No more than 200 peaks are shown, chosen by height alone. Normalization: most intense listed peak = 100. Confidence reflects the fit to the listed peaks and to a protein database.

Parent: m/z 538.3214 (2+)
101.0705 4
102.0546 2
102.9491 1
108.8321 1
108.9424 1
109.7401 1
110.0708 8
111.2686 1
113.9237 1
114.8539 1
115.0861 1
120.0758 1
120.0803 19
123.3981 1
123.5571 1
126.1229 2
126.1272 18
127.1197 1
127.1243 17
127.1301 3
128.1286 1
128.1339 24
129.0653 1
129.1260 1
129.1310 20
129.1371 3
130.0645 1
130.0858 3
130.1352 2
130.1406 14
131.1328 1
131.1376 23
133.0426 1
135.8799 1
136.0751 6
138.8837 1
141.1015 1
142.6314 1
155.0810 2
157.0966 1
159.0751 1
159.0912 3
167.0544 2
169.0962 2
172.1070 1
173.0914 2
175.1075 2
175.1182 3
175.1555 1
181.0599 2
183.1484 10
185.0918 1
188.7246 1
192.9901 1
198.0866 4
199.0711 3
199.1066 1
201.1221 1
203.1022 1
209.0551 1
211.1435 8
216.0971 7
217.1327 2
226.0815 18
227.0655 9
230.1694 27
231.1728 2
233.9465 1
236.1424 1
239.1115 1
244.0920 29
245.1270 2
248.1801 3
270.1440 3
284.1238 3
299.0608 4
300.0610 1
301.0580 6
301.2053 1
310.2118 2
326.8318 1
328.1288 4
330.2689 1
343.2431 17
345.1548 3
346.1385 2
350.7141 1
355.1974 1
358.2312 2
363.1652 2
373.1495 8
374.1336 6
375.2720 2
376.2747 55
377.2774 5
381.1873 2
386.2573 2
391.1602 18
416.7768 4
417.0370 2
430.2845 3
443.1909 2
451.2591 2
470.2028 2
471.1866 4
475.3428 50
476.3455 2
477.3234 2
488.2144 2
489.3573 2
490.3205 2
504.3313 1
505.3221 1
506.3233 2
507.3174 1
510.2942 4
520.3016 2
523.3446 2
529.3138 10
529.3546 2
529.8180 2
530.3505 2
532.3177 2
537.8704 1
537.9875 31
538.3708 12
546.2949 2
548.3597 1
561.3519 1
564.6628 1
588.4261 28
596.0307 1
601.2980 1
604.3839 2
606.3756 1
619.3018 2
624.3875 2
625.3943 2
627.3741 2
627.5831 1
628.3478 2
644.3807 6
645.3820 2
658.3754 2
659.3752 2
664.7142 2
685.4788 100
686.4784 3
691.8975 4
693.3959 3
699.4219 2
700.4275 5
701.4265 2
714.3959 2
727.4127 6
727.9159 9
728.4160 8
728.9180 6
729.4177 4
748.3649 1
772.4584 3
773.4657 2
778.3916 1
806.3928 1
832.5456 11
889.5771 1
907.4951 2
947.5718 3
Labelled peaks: y1 at 376.27 | y2 at 475.34 | y3 at 588.43 | y4 at 685.48 | y4++ at 343.24 | y5 at 832.55 | y5++ at 416.78 | y6 at 947.57 | b2 at 244.09 | b3 at 391.16 | b4 at 488.21 | b5 at 601.30 | b2-H2O at 226.08 | b2-NH3 at 227.07 | b3-H2O at 373.15 | b3-NH3 at 374.13 | b4-H2O at 470.20 | b4-NH3 at 471.19 | a1 at 101.07 | a2 at 216.10 | a3 at 363.17 | prec-H2O++ at 529.31 | internal PL-CO at 183.15 | internal PL at 211.14 | internal FP-CO at 217.13 | internal FP at 245.13 | internal PLV at 310.21 | imm. F at 120.08 | tag ion at 230.17 | tag reporter at 126.12 | tag reporter at 126.13 | tag reporter at 127.12 | tag reporter at 127.12 | tag reporter at 127.13 | tag reporter at 128.13 | tag reporter at 128.13 | tag reporter at 129.13 | tag reporter at 129.13 | tag reporter at 129.14 | tag reporter at 130.14 | tag reporter at 130.14 | tag reporter at 131.13 | tag reporter at 131.14 | tag ion M+1 at 231.17 | y1 M+1 at 377.28 | y2 M+1 at 476.35 | prec-H2O++ M+1 at 529.82 | y4 M+1 at 686.48
Best hit: QDFPLVK(tmt) [0.99]
Modified residues: a TMT 6/10/11-plex tag on K7; Chemical formula: C48[13C]4H83N10[15N]O13; Mass error: +0.6 ppm; Intensity explained: 67%; Bonds covered: 6 of 6; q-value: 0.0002; Source protein: ATPase H+ transporting V1 subunit E1 (ATP6V1E1, A0ABI7Z0R8); Protein positions: 139-145; Taxon: Felis catus; Precursor neutral mass: 1074.628 Da; Order taken from the database: none

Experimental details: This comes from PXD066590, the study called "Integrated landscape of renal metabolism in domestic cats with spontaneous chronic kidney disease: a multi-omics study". The biological source of the sample is Felis catus. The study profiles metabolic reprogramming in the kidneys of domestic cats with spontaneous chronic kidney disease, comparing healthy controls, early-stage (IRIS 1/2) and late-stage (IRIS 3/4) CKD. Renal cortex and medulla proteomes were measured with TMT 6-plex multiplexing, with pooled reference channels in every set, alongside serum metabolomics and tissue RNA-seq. Protease: trypsin. Note that the instrument was Orbitrap Fusion Lumos.